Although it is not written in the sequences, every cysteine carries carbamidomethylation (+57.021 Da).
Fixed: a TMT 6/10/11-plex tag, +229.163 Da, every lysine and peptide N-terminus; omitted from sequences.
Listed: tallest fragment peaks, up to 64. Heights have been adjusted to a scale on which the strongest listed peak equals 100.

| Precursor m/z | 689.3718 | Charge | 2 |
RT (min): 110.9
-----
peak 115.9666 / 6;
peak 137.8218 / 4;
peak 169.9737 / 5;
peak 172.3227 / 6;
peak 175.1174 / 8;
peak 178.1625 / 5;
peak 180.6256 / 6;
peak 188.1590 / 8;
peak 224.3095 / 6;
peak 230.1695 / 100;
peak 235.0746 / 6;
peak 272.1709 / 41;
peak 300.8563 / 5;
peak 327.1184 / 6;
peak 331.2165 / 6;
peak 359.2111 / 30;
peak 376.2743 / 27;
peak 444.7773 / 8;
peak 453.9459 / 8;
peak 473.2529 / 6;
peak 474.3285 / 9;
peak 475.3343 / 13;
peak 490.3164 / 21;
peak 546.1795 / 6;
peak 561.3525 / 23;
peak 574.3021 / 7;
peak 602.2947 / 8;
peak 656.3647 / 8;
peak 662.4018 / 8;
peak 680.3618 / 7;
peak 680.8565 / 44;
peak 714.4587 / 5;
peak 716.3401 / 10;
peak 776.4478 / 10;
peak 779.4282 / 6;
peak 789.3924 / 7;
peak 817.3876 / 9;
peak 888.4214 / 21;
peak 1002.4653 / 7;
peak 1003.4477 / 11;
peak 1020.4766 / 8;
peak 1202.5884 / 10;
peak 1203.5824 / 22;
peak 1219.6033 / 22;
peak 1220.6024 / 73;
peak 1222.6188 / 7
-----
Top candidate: ENENTANK - 99%
Molecular formula: C51[13C]8H98N14[15N]2O21
Calculated mass: 1376.7302 Da
Mass error: -0.8 ppm
Explained intensity: 52%
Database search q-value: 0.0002
Neutral mass: 1376.729 Da
Peaks accounted for:
- 230.1695: tag ion
- 331.2165: a1
- 359.2111: b1
- 376.2743: y1
- 473.2529: b2
- 490.3164: y2
- 561.3525: y3
- 574.3021: a3
- 602.2947: b3
- 662.4018: y4
- 680.3618: prec-H2O²⁺
- 680.8565: prec-NH3²⁺
- 716.3401: b4
- 776.4478: y5
- 789.3924: a5
- 817.3876: b5
- 888.4214: b6
- 1002.4653: b7

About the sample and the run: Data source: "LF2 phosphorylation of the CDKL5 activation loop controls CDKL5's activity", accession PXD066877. The sample originates from Chlamydomonas reinhardtii. Flagella proteins separated by SDS-PAGE, in-gel trypsin digestion, TMT 6-plex labelling, high-pH reversed-phase fractionation (8 fractions) or Fe-NTA phosphopeptide enrichment; nanoLC C18 on Q Exactive Plus or Orbitrap Fusion. The sample: method: TMT 6-plex, Q Exactive Plus. Protease for the digest: trypsin. How were the ions fragmented? By HCD.